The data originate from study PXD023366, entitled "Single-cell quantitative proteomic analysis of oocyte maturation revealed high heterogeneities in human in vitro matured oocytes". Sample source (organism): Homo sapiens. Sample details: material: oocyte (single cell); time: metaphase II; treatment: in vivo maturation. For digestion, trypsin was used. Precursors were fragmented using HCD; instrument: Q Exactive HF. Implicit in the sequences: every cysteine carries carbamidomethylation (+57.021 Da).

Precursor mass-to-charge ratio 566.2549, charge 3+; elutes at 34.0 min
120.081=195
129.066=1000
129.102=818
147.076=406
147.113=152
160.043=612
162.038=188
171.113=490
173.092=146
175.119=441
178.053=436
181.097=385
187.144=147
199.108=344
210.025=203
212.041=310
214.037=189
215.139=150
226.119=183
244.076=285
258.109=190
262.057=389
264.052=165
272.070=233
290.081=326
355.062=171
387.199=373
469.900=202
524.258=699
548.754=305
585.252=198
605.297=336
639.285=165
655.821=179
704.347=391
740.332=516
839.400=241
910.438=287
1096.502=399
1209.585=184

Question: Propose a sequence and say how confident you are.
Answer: ECPTLGEAVTDHPDR
Conf.: probable

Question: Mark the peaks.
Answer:
- 175.119: y1
- 258.109: int. GEA
- 272.070: b2-H2O
- 290.081: b2
- 387.199: y3
- 469.900: y13^3
- 524.258: y4
- 548.754: y10^2
- 605.297: y11^2
- 639.285: y5
- 655.821: y12^2
- 704.347: y13^2
- 740.332: y6
- 839.400: y7
- 910.438: y8
- 1096.502: y10
- 1209.585: y11